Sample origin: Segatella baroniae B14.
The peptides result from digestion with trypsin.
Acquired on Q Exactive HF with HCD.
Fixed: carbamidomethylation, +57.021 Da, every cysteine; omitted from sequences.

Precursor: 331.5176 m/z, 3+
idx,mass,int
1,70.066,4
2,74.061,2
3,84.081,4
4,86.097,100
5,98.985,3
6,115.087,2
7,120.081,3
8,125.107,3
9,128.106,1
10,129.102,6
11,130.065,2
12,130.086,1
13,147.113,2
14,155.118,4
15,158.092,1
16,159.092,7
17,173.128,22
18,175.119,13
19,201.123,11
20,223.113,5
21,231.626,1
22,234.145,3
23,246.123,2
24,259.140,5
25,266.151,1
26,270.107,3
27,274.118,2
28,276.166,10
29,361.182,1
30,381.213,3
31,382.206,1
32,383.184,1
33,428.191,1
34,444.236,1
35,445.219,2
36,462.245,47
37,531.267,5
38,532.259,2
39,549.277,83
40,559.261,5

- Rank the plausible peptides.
  TKPGDLFSK (prob. 0.95)

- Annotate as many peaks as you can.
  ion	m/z
imm P	70.066
y1(2+)	74.061
imm K-NH3	84.081
imm L/I	86.097
imm F	120.081
y1-H2O	129.102
y1-NH3	130.086
y1	147.113
y2	234.145
int PGD	270.107
y3	381.213
y7(2+)	382.206

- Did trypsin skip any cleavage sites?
  Zero.

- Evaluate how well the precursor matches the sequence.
  The m/z should be 331.5186 in theory, so the error is -2.9 ppm.

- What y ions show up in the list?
  y1, y2, y3 and y7.

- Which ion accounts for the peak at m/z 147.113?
  The peak at m/z 147.113 comes from y1, that is, the last residue (K), charge 1+.